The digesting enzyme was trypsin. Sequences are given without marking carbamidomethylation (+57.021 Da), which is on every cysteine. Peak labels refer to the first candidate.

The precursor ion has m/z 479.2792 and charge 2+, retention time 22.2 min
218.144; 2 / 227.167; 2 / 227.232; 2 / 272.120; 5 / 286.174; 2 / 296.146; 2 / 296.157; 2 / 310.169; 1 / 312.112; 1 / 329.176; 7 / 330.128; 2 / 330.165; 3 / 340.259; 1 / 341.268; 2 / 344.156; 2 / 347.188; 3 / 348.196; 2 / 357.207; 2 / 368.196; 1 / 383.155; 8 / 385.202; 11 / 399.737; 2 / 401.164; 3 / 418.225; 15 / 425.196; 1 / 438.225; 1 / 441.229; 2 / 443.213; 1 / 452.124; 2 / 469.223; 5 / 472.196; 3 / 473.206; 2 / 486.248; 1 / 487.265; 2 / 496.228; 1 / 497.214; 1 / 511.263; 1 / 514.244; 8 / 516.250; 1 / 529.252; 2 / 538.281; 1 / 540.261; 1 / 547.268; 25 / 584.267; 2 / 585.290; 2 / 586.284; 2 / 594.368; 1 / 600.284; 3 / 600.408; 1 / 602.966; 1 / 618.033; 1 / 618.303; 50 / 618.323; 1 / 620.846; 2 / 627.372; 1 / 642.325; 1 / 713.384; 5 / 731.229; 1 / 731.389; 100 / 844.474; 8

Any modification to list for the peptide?
None to report.

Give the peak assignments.
| m/z | ion |
|---|---|
| 218.144 | y2 |
| 347.188 | y3 |
| 418.225 | y4 |
| 547.268 | y5 |
| 618.303 | y6 |
| 731.389 | y7 |
| 844.474 | y8 |
| 340.259 | b3 |
| 329.176 | y3-H2O |
| 330.165 | y3-NH3 |
| 529.252 | y5-H2O |
| 600.284 | y6-H2O |
| 713.384 | y7-H2O |
| 272.120 | int AEA |
| 330.128 | int EAE |
| 401.164 | int AEAE |

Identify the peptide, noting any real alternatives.
LILAEAEAK
Est. probability: 99%

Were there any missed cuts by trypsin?
There are none.